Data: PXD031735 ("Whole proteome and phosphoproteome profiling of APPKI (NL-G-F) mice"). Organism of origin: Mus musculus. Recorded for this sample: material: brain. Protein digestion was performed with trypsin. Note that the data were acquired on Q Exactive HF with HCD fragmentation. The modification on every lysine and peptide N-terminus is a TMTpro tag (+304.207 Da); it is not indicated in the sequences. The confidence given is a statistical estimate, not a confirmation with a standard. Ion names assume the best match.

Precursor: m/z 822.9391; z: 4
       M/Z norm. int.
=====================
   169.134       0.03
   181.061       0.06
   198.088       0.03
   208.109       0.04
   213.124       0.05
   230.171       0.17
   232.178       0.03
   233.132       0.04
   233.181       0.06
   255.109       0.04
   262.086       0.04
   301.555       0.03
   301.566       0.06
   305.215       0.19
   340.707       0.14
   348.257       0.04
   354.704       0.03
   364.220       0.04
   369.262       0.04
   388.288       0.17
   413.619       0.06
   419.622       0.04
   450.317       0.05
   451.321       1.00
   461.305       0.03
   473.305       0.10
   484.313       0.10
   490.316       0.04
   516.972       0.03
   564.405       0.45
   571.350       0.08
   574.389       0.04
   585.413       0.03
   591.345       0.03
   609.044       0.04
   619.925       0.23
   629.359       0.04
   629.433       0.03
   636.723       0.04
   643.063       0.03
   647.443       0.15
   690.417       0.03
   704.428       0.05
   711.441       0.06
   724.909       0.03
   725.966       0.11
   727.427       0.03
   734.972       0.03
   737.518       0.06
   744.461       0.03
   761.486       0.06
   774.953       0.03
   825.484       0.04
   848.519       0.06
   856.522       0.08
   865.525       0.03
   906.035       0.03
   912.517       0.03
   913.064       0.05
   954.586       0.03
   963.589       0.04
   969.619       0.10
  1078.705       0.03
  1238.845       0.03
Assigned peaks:
internal NM(ox) 262.086
cleaved tag 305.215
b1²⁺ 369.262
y1 451.321
b5³⁺ 516.972
y2 564.405
b2²⁺ 585.413
b3-H3PO4²⁺ 619.925
y3-CH4SO 647.443
y3 711.441
b5-H3PO4²⁺ 725.966
b1 737.518
y4-CH4SO 761.486
b5²⁺ 774.953
y4 825.484
y5-CH4SO 848.519
b7-H3PO4²⁺ 856.522
y5 912.517
b8-H3PO4²⁺ 913.064
b9-H3PO4²⁺ 963.589
b3-H3PO4 1238.845
First choice: KKS(ph)PDFNLTGS(ph)QSNM(ox)LK as its M+1 isotope
Assignment confidence: 0.70
Alternatives: KKS(ph)PDFNLT(ph)GSQSNM(ox)LK as its M+1 isotope (prob. 0.10); KKS(ph)PDFNLTGSQS(ph)NM(ox)LK as its M+1 isotope (prob. 0.05); something else (prob. 0.15)
Too few site-determining ions to place the modification firmly.
Organism: Mus musculus; Measured neutral mass: 3287.727 Da (M+1 peak)